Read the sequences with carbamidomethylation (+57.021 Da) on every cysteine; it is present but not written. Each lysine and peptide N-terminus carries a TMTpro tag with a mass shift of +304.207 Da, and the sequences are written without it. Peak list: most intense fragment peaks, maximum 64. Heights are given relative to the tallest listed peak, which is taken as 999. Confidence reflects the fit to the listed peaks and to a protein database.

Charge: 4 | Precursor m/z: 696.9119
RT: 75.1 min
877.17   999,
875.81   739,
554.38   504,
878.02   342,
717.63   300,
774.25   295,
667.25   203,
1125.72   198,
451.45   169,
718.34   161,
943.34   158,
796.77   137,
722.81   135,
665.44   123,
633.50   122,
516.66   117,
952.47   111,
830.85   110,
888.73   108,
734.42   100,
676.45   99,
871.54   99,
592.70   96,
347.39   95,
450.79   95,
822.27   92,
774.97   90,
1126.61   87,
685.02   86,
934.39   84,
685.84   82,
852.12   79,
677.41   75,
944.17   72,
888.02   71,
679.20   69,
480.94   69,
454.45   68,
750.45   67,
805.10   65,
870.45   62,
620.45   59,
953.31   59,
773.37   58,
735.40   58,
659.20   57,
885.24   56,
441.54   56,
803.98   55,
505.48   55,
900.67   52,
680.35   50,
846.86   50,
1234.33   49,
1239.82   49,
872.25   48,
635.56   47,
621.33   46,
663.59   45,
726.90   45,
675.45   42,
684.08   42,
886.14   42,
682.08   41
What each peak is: 451.45 y1; 900.67 y5; 717.63 y7²⁺; 774.25 y8²⁺; 516.66 y8³⁺; 830.85 y9²⁺; 554.38 y9³⁺; 592.70 y10³⁺; 722.81 y13³⁺; 505.48 b2; 620.45 b3; 734.42 b4; 1125.72 b7; 676.45 b9²⁺; 943.34 b11²⁺; 934.39 b11-H2O²⁺; 735.40 b4 isotope; 1126.61 b7 isotope
Possible sequences:
* AEDNFEDIITKPPVRK [almost certain, 99%]
Modified residues: only the fixed ones; Molecular formula: C107[13C]21H209N25[15N]6O36; Monoisotopic mass: 2783.6003 Da; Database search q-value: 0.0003; Precursor neutral mass: 2783.618 Da; Residues whose order the peaks leave open: A1-E2, F5-E6, T10-K11, P12-R15

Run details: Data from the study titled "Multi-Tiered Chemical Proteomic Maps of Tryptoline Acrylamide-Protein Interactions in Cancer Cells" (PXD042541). The sample material stems from Homo sapiens. Experimental condition: strain: Ramos; material: cells. Digestion: trypsin. Spectra were acquired by CID fragmentation. Fragment m/z values are accurate only to about 0.5.